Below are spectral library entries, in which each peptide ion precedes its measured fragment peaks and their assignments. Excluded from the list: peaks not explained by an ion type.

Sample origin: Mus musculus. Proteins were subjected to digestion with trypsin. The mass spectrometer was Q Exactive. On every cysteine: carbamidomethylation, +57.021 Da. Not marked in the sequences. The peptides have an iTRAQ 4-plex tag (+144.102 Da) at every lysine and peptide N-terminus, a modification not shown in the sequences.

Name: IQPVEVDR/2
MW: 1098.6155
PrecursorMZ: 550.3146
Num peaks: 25
145.108 39 whole tag
158.092 10 y1-17
169.134 6 int. PV-28
175.119 81 y1
197.129 5 int. PV
229.118 5 int. VE
230.198 11 a1
258.193 20 b1
273.119 9 y2-17
326.171 14 int. PVE
386.252 19 b2
389.214 18 y3
412.716 6 y7-18^2
425.239 6 int. PVEV
518.256 8 y4
540.266 4 int. PVEVD
541.802 5 prec-17^2
582.374 5 b4
617.326 9 y5
697.352 8 y6-17
711.417 8 b5
714.378 100 y6
824.427 16 y7-18
825.412 34 y7-17
842.437 34 y7
Estimated confidence: near certain, 99%

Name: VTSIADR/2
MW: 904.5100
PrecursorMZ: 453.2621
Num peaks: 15
112.087 6 imm R-17
145.108 67 whole tag
158.093 17 y1-17
175.119 100 y1
216.183 14 a1
244.178 12 b1
273.120 14 y2-17
344.157 17 y3-17
361.183 8 y3
414.248 14 b3-18
432.258 16 b3
474.268 6 y4
527.332 10 b4-18
561.300 20 y5
662.348 75 y6
Estimated confidence: near certain, 99%

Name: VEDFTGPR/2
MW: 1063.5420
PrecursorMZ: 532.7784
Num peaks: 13
145.108 99 whole tag
158.092 35 y1-17
175.119 74 y1
216.182 18 a1
244.177 22 b1
255.145 35 y2-17
289.162 52 y5^2
312.166 35 y3-17
488.248 59 b3
577.309 94 y5
692.335 37 y6
775.376 20 b6-18
821.379 100 y7
Estimated confidence: near certain, 99%

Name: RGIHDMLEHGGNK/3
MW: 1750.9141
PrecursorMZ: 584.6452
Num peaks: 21
110.071 50 imm H
145.108 25 whole tag
291.215 37 y1
304.691 7 b4^2
328.683 35 y5^2
353.691 7 b5-17^2
362.205 100 b5^2
427.725 23 b6^2
462.280 21 y3
519.301 85 y4
548.789 8 b8^2
608.375 7 b4
656.361 25 y5
706.377 9 b5-17
723.403 35 b5
785.403 7 y6
854.443 10 b6
939.533 9 a7
967.529 7 b7
1068.575 19 a8
1096.570 19 b8
Estimated confidence: near certain, 99%

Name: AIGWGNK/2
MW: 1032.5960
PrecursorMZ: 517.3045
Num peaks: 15
145.108 64 whole tag
159.092 25 imm W
188.150 36 a1
216.146 71 b1
291.215 97 y1
301.236 13 a2
329.230 19 b2
386.252 30 b3
388.231 13 y2-17
405.258 38 y2
462.279 75 y3
648.359 37 y4
688.354 9 y5-17
705.381 100 y5
818.465 49 y6
Estimated confidence: near certain, 99%

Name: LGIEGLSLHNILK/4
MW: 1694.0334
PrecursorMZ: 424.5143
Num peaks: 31
102.055 35 imm E
110.071 91 imm H
143.118 28 int. GI-28
145.108 26 whole tag
171.113 9 int. GI
200.139 14 int. NI-28
228.134 8 int. NI
230.198 10 a1
240.134 9 int. GLS-18
251.150 14 int. LH
252.109 35 int. HN
258.144 10 int. GLS
258.193 20 b1
291.214 100 y1
315.215 55 b2
320.171 21 int. SLH-18
338.182 22 int. SLH
365.193 17 int. LHN
376.233 11 y5-17^2
384.746 61 y5^2
400.304 81 a3
404.299 98 y2
428.298 94 b3
452.225 16 int. SLHN
484.804 13 y7^2
517.383 43 y3
529.346 8 a4
557.341 22 b4
614.358 41 b5
631.426 86 y4
768.485 20 y5
Estimated confidence: near certain, 99%